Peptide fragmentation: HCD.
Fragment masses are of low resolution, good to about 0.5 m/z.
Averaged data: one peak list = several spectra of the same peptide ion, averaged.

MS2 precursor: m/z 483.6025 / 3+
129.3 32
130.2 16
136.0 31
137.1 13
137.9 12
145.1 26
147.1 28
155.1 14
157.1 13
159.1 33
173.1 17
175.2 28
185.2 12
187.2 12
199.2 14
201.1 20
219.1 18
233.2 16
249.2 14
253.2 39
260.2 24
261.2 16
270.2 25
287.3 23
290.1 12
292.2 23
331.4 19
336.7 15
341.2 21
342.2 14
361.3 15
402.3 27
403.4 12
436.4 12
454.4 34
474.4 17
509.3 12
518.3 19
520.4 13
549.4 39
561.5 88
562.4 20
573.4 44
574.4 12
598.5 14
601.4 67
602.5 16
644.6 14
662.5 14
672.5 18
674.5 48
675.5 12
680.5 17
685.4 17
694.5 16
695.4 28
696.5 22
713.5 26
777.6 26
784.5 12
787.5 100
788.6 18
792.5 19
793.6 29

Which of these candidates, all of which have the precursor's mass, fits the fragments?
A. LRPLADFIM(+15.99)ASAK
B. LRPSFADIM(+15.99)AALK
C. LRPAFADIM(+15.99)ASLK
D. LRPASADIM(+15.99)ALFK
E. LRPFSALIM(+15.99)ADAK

B, sequence LRPSFADIM(+15.99)AALK.

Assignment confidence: 99%
Labelled peaks:
y1: 147.1
y2: 260.2
y3: 331.4
y4: 402.3
y5: 549.4
y6: 662.5
b2: 270.2
b2++: 136.0
b4: 454.4
b5: 601.4
b6: 672.5
b6++: 336.7
b7: 787.5
b4-H2O: 436.4
a5: 573.4
b5 M+1: 602.5
b7 M+1: 788.6